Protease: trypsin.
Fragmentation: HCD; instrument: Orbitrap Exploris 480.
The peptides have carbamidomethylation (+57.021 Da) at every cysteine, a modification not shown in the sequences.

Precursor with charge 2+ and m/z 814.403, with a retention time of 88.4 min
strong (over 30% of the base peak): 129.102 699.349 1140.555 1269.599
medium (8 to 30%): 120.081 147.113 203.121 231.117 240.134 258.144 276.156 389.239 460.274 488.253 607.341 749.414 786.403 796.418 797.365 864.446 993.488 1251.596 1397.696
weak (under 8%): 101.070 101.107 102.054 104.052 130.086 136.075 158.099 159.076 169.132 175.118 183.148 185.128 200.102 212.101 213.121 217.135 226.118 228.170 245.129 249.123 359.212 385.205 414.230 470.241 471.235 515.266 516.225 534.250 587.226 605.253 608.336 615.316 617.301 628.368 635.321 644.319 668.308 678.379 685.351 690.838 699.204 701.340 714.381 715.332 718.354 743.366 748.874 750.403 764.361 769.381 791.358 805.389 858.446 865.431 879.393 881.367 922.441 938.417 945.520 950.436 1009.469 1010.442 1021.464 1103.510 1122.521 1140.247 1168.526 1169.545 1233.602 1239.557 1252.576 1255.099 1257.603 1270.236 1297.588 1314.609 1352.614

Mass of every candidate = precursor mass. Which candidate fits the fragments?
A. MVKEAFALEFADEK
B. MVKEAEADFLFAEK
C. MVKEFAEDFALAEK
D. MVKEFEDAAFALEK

D, which is MVKEFEDAAFALEK. The b and y ion matches total 11 for A, 12 for B, 17 for C and 24 for D.

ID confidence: 99%
Matched peaks: 101.107 -> Imm-K, 102.054 -> Imm-E, 104.052 -> Imm-M, 120.081 -> Imm-F, 129.102 -> y1-H2O, 130.086 -> y1-NH3, 147.113 -> y1, 185.128 -> int. AL, 203.121 -> a2, 228.170 -> int. VK, 231.117 -> b2, 258.144 -> y2-H2O, 276.156 -> y2, 359.212 -> b3, 389.239 -> y3, 460.274 -> y4, 470.241 -> b4-H2O, 471.235 -> b4-NH3, 488.253 -> b4, 607.341 -> y5, 617.301 -> b5-H2O, 635.321 -> b5, 668.308 -> b12-NH3++, 678.379 -> y6, 690.838 -> y12-NH3++, 699.349 -> y12++, 748.874 -> y13++, 749.414 -> y7, 764.361 -> b6, 805.389 -> precursor-H2O++, 864.446 -> y8, 879.393 -> b7, 950.436 -> b8, 993.488 -> y9, 1021.464 -> b9, 1140.555 -> y10, 1168.526 -> b10, 1239.557 -> b11, 1251.596 -> y11-H2O, 1252.576 -> y11-NH3, 1269.599 -> y11, 1397.696 -> y12